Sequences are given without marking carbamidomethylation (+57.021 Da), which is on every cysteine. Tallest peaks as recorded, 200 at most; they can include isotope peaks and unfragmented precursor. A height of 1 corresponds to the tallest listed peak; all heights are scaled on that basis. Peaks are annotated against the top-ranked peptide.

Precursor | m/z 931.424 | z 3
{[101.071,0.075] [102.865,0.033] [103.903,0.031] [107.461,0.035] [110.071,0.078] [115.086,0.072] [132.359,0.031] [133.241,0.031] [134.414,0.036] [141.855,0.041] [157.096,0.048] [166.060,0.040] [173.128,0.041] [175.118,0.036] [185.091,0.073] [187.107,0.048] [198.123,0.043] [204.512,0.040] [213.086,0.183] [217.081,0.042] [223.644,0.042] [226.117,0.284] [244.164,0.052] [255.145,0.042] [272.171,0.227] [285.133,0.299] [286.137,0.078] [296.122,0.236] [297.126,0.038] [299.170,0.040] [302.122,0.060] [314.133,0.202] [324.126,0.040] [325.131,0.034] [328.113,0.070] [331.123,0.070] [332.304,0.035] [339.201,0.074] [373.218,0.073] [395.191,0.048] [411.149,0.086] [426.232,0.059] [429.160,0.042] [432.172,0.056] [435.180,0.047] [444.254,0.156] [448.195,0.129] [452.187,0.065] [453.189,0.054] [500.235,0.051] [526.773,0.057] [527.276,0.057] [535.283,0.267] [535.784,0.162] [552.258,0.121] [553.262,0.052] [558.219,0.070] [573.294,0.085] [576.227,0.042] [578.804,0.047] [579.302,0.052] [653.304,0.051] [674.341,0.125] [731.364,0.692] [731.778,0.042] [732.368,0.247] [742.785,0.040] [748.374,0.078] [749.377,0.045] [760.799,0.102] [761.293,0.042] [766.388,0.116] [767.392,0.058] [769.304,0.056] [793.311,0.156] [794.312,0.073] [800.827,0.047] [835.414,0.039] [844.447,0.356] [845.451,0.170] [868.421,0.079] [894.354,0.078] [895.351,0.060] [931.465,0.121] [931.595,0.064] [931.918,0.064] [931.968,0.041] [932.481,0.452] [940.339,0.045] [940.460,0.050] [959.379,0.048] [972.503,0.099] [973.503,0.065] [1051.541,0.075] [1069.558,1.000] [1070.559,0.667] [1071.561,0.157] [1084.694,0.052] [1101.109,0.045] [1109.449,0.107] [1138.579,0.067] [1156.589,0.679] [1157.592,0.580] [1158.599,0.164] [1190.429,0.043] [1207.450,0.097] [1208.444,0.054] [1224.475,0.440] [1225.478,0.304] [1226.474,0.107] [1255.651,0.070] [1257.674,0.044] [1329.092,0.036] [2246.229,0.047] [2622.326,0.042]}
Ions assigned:
mz,ion
101.071,Imm-Q
110.071,Imm-H
157.096,int(SP-CO)
175.118,y1
185.091,int(SP)
187.107,int(VS)
198.123,int(PQ-CO)
213.086,int(DP)
217.081,int(DT)
226.117,int(PQ)
255.145,y2-NH3
272.171,y2
285.133,b2
286.137,b2 M+1
296.122,int(PDT-H2O)
297.126,int(PDT-H2O) M+1
299.170,int(QIG)
314.133,int(PDT)
328.113,int(DPD)
331.123,int(TND)
339.201,int(PQI)
373.218,y3
426.232,int(SPQI)
429.160,int(DPDT)
432.172,int(DTTN)
444.254,y4
448.195,b3
500.235,int(PDTVS)
526.773,y10-NH3 2+
527.276,y10-NH3 2+ M+1
535.283,y10 2+
535.784,y10 2+ M+1
573.294,y5
578.804,y11 2+
579.302,y11 2+ M+1
674.341,y6
731.364,y7
732.368,y7 M+1
769.304,b13 2+
793.311,b6
794.312,b6 M+1
844.447,y8
845.451,y8 M+1
894.354,b7
895.351,b7 M+1
972.503,y9
973.503,y9 M+1
1051.541,y10-H2O
1069.558,y10
1070.559,y10 M+1
1071.561,y10 M+2
1109.449,b9
1138.579,y11-H2O
1156.589,y11
1157.592,y11 M+1
1158.599,y11 M+2
1207.450,b10-NH3
1208.444,b10-NH3 M+1
1224.475,b10
1225.478,b10 M+1
1226.474,b10 M+2
1255.651,y12
Assignment: FHYTEDTTNDPDTVSPQIGTEATPR (prob. 0.99)
Modified residues: none
Calculated mass: 2791.2573 Da
Intensity explained: 76%
Cleavages seen: 18 of 24
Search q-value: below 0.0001

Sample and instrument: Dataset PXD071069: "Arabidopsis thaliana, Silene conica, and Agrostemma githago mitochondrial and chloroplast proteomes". Sample details: organism: Arabidopsis thaliana; strain: Col-0; material: purified chloroplasts from rosette leaves; time: about 9 weeks after sowing; medium: potting mix, short day (10 h light); extract: PreOmics iST lysis, S-trap tryptic digest. The proteins were cleaved with trypsin. Peptides were fragmented with HCD and the spectra were recorded on Q Exactive HF.